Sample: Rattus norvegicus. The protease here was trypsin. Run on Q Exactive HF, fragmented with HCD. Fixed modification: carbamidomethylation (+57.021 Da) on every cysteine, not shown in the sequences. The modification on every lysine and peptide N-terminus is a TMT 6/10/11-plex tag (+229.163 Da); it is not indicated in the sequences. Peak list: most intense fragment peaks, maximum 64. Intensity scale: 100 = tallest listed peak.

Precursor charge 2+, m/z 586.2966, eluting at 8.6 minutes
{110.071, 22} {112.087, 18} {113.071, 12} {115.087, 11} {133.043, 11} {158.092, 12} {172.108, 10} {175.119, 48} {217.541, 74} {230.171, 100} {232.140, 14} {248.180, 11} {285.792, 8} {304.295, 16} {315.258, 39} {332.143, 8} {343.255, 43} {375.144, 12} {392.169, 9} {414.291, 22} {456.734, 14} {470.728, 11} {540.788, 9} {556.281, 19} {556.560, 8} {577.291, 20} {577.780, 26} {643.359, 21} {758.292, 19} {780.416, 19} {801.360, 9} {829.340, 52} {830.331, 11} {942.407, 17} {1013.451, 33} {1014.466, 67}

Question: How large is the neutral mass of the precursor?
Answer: The value is 1170.579 Da, the product of (m/z − 1.00728) and 2.

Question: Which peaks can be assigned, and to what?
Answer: {"y1": 175.119, "y2": 232.140, "y3": 392.169, "y7": 758.292, "y8": 829.340, "b1": 343.255, "b2": 414.291, "b5": 643.359, "b6": 780.416, "b7 2+": 470.728, "y1-NH3": 158.092, "y3-NH3": 375.144, "a1": 315.258, "precursor-H2O 2+": 577.291, "precursor-NH3 2+": 577.780, "H immonium": 110.071, "R-NH3 immonium": 112.087, "C(cam) immonium": 133.043, "whole tag": 230.171}

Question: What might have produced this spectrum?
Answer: IAGDGHCGR, 99%

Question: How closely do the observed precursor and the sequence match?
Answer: A theoretical m/z of 586.2956 puts the error at +1.7 ppm.

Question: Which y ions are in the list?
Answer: y1, y2, y3, y7 and y8.

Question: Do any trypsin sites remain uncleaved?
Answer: None were missed.

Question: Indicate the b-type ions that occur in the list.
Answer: b1, b2, b5, b6 and b7.